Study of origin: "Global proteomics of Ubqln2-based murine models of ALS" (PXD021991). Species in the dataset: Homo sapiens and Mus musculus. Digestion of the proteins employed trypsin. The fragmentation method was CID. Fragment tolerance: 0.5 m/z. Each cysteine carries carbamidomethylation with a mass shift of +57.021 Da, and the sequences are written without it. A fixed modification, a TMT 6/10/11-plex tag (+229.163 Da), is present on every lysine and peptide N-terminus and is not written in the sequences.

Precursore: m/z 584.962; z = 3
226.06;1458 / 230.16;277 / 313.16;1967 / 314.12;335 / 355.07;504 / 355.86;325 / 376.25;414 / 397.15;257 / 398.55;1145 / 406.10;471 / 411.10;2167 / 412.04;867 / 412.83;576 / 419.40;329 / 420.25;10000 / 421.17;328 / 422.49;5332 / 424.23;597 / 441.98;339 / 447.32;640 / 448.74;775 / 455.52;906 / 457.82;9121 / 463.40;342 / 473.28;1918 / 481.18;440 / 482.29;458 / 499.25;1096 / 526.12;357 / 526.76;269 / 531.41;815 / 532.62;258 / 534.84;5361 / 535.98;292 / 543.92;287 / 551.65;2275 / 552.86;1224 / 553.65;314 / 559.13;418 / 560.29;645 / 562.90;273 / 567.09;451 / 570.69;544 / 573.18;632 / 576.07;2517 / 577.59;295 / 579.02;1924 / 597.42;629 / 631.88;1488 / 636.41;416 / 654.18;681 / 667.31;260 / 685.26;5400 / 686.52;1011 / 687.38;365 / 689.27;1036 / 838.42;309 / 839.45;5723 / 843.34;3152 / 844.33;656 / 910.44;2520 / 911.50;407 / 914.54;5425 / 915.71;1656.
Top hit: GPDGEPQPGLESQGR, 0.90
Theoretical neutral mass: 1751.8641 Da | Intensity explained: 34% | Bond coverage: 5 of 14 | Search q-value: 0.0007 | Order not fixed by the main ion series: G1-D3, G4-E5, P6-Q7, P8-G9, E11-R15
Interpreted peaks: y5 = 576.07, y6 +L = 689.27, y8 +PG = 843.34, y8++ = 422.49, y10++ +PQ = 534.84, b3 +GPD = 499.25, b7 = 910.44, b7++ = 455.52, y5-NH3 = 559.13, b3-H2O = 481.18, b5-H2O = 667.31, b5 or y13++ = 685.26, parent-H2O+++ = 579.02, y8 isotope = 844.33, b7 isotope = 911.50